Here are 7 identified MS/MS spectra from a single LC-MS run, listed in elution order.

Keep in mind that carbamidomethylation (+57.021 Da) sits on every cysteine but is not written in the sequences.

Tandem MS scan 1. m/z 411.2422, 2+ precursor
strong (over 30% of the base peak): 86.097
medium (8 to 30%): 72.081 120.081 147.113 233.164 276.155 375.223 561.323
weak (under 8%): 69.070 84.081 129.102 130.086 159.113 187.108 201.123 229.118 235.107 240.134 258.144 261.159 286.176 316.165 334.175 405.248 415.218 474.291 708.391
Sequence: IFSVVEK (prob. 99%)
Observed mass: 820.470 Da
Fragment assignments: {"86.097": "imm. L/I", "120.081": "imm. F", "233.164": "a2+", "561.323": "y5+", "276.155": "y2+", "375.223": "y3+", "147.113": "y1+", "72.081": "imm. V", "258.144": "y2-H2O+", "708.391": "y6+", "187.108": "int(SV)", "129.102": "y1-H2O+", "316.165": "int(FSV-H2O)", "286.176": "int(SVV)", "261.159": "b2+", "334.175": "int(FSV)", "130.086": "y1-NH3+", "229.118": "int(VE)", "84.081": "imm. K-NH3", "474.291": "y4+", "159.113": "int(SV-CO)", "235.107": "int(FS)", "415.218": "int(SVVE)", "201.123": "int(VE-CO)"}

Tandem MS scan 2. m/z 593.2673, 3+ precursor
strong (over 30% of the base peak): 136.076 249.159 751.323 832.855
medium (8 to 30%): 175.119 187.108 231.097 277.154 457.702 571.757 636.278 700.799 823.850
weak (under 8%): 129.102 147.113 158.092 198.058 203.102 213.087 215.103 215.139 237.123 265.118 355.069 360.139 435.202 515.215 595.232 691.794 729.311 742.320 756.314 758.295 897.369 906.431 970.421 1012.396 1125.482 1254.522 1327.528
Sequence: IYTEEIDRYCMER (prob. 99%)
Taxon: Acetivibrio thermocellus | Observed mass: 1776.780 Da
Fragment assignments: {"751.323": "y11++", "136.076": "imm. Y", "832.855": "y12++", "249.159": "a2+", "457.702": "y6++", "175.119": "y1+", "823.850": "y12-H2O++", "700.799": "y10++", "571.757": "y8++", "231.097": "int(TE)", "277.154": "b2+", "729.311": "b11-NH3++", "203.102": "int(TE-CO)", "1012.396": "y7-NH3+", "758.295": "y5+", "360.139": "int(TEE)", "1125.482": "y8-NH3+", "595.232": "y4+", "515.215": "y7++", "1254.522": "y9-NH3+", "742.320": "y11-H2O++", "237.123": "int(YT-CO)", "691.794": "y10-H2O++", "265.118": "int(YT)", "158.092": "y1-NH3+", "213.087": "int(TE-H2O)", "435.202": "y3+", "897.369": "y6-NH3+"}

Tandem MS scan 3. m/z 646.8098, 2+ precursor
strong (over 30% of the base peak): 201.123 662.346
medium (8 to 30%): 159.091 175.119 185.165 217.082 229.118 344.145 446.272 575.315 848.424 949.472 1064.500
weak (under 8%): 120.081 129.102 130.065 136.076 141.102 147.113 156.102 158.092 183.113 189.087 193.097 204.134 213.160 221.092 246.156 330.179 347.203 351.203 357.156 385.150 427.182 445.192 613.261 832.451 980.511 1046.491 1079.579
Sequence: DIDTWSEVTAR (prob. 99%)
Taxon: Acetivibrio thermocellus | Observed mass: 1291.605 Da
Fragment assignments: {"201.123": "a2+", "662.346": "y6+", "1064.500": "y9+", "229.118": "b2+", "848.424": "y7+", "949.472": "y8+", "217.082": "int(DT)", "159.091": "imm. W", "446.272": "y4+", "344.145": "b3+", "175.119": "y1+", "575.315": "y5+", "347.203": "y3+", "445.192": "b4+", "1046.491": "y9-H2O+", "427.182": "b4-H2O+", "189.087": "int(DT-CO)", "246.156": "y2+", "613.261": "b5-H2O+", "158.092": "y1-NH3+", "330.179": "y3-NH3+"}

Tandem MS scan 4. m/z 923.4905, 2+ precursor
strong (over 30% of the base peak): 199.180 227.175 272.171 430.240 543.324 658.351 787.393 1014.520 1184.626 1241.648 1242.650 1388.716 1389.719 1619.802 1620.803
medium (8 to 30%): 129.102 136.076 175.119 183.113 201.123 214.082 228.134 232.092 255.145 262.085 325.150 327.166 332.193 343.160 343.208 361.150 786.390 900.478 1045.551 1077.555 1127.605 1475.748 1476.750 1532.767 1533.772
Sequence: LISGSFGGINLEDISAPR (prob. 95%); else LLSGSFGGINLEDISAPR (prob. 5%)
Observed mass: 1844.966 Da
Fragment assignments for the leading candidate: {"199.180": "a2+", "1242.650": "y12+ 13C", "1241.648": "y12+", "1014.520": "y9+", "543.324": "y5+", "1620.803": "y16+ 13C", "272.171": "y2+", "1619.802": "y16+", "1389.719": "y13+ 13C", "430.240": "y4+", "787.393": "y7+", "227.175": "b2+", "1184.626": "y11+", "1388.716": "y13+", "658.351": "y6+", "900.478": "y8+", "343.208": "y3+", "201.123": "int(IS)", "1127.605": "y10+", "232.092": "int(SGS)", "1533.772": "y15+ 13C", "255.145": "y2-NH3+", "1476.750": "y14+ 13C", "175.119": "y1+", "1532.767": "y15+", "183.113": "int(IS-H2O)", "1475.748": "y14+", "228.134": "int(IN)", "214.082": "int(SGS-H2O)"}

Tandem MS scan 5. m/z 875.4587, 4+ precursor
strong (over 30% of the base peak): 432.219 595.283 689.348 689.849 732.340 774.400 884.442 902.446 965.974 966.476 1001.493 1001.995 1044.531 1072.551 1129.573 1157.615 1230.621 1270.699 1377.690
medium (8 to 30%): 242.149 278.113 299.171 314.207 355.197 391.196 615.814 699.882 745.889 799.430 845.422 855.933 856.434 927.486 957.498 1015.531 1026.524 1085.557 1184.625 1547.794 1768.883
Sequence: TLVSAGADKNSLIQVAYGYGLFTGGLGIHYGAER (prob. 99%)
Taxon: Acetivibrio thermocellus | Observed mass: 3497.806 Da
Fragment assignments: {"1129.573": "y11+", "1230.621": "y12+", "732.340": "y6+", "1377.690": "y13+", "902.446": "y8+", "595.283": "y5+", "966.476": "y18++ 13C", "1157.615": "b12+", "1001.995": "y19++ 13C", "884.442": "y17++", "432.219": "y4+", "774.400": "y15++", "965.974": "y18++", "689.849": "y13++ 13C", "1001.493": "y19++", "689.348": "y13++", "1270.699": "b13+", "1072.551": "y10+", "1044.531": "b11+", "278.113": "int(GYG)", "242.149": "int(IQ)", "615.814": "y12++", "1547.794": "y15+", "314.207": "b3+", "856.434": "y16++ 13C", "957.498": "b10+", "845.422": "y7+", "299.171": "int(QVA)", "855.933": "y16++", "699.882": "b14++", "1015.531": "y9+", "1026.524": "b11-H2O+", "391.196": "int(VAYG)", "745.889": "y14++"}

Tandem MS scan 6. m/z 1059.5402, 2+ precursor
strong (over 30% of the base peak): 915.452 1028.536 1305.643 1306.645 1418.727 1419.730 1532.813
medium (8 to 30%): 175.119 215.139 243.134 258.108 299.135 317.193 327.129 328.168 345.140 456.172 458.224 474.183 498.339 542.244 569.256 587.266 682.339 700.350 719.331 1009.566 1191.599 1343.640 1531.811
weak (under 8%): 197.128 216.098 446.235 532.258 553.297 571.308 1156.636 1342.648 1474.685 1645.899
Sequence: ESGAEILLNYLPVGSEEAAR (prob. 99%)
Observed mass: 2117.066 Da
Fragment assignments: {"915.452": "y9+", "1306.645": "y12+ 13C", "1305.643": "y12+", "1419.730": "y13+ 13C", "1028.536": "y10+", "1418.727": "y13+", "1532.813": "y14+ 13C", "1191.599": "y11+", "1531.811": "y14+", "456.172": "b5-H2O+", "327.129": "b4-H2O+", "345.140": "b4+", "474.183": "b5+", "587.266": "b6+", "569.256": "b6-H2O+", "175.119": "y1+", "243.134": "int(EI)", "719.331": "y7+", "700.350": "b7+", "682.339": "b7-H2O+", "215.139": "int(EI-CO)", "317.193": "y3+", "258.108": "int(GAE)", "446.235": "y4+", "197.128": "int(PV)", "216.098": "int(SGA)"}

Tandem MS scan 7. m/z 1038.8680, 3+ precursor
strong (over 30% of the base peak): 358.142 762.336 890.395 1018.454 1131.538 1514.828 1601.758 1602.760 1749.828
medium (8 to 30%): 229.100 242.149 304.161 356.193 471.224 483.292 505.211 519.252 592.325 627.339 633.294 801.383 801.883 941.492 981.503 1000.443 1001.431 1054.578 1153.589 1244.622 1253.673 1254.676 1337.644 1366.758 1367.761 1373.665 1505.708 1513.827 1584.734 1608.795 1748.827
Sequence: TGKPVTLDELQAIFPMELIQQENSQER (prob. 99%)
Taxon: Acetivibrio thermocellus | Observed mass: 3113.582 Da
Fragment assignments: {"1602.760": "y13+ 13C", "1601.758": "y13+", "1018.454": "y8+", "358.142": "int(PME)", "890.395": "y7+", "1131.538": "y9+", "1749.828": "y14+ 13C", "762.336": "y6+", "1514.828": "b14+ 13C", "633.294": "y5+", "471.224": "int(PMEL)", "1748.827": "y14+", "1254.676": "b12+ 13C", "1367.761": "b13+ 13C", "1253.673": "b12+", "1366.758": "b13+", "1244.622": "y10+", "1001.431": "y8-NH3+", "229.100": "int(PM)", "1513.827": "b14+", "941.492": "b9+", "519.252": "y4+", "627.339": "b12++", "1373.665": "y11+", "1054.578": "b10+", "801.883": "y13++ 13C", "242.149": "b5++", "304.161": "y2+", "1584.734": "y13-NH3+", "483.292": "b5+", "801.383": "y13++", "1000.443": "y8-H2O+", "505.211": "int(FPME)"}

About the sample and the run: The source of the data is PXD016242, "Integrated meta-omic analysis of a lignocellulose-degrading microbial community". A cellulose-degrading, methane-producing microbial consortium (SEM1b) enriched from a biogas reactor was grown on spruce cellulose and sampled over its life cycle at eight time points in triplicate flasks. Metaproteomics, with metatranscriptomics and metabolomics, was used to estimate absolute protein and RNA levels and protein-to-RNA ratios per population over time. Experimental condition: organism: SEM1b microbial consortium (Ruminiclostridium thermocellum, Coprothermobacter proteolyticus, Methanothermobacter thermautotrophicus and others); material: cells from culture; medium: spruce cellulose medium; time: 13 h. Digestion of the proteins employed trypsin. Fragmentation: HCD; instrument: Q Exactive.